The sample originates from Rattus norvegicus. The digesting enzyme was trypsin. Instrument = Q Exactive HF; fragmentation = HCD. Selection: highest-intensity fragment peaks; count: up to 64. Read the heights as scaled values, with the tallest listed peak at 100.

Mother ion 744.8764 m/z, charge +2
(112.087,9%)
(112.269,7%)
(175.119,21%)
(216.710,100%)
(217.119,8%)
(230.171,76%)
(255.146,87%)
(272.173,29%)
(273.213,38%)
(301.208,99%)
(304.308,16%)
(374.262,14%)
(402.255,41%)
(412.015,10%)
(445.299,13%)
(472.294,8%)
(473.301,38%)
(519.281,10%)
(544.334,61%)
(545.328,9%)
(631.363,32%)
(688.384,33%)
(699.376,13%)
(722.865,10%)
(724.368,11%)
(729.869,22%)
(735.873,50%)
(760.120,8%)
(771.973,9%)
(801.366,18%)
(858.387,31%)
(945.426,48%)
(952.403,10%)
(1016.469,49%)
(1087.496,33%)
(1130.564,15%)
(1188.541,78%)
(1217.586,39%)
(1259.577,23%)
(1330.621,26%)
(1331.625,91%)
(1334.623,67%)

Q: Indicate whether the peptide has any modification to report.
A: Yes, list a TMT 6/10/11-plex tag on the N-terminus and carbamidomethylation on C8.

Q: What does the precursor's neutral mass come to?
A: 1487.738 Da, which is the difference m/z − 1.00728 multiplied by 2.

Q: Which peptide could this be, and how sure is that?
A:
  (+229.16)-ATAASGPC(+57.02)AGGSPR: 0.99

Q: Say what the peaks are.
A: 112.087 [imm R-17], 175.119 [y1], 230.171 [cleaved tag], 255.146 [y2-17], 272.173 [y2], 273.213 [a1], 301.208 [b1], 374.262 [a2], 402.255 [b2], 445.299 [a3], 473.301 [b3], 544.334 [b4], 631.363 [b5], 688.384 [b6], 735.873 [precursor-18^2+], 801.366 [y8], 858.387 [y9], 945.426 [y10], 1016.469 [y11], 1087.496 [y12], 1130.564 [b11], 1188.541 [y13], 1217.586 [b12]

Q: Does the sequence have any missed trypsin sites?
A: The peptide contains none.

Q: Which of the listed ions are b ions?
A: b1, b2, b3, b4, b5, b6, b11 and b12.

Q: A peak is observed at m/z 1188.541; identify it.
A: That's y13 at m/z 1188.541, in other words the last 13 residues (TAASGPCAGGSPR), charge 1+.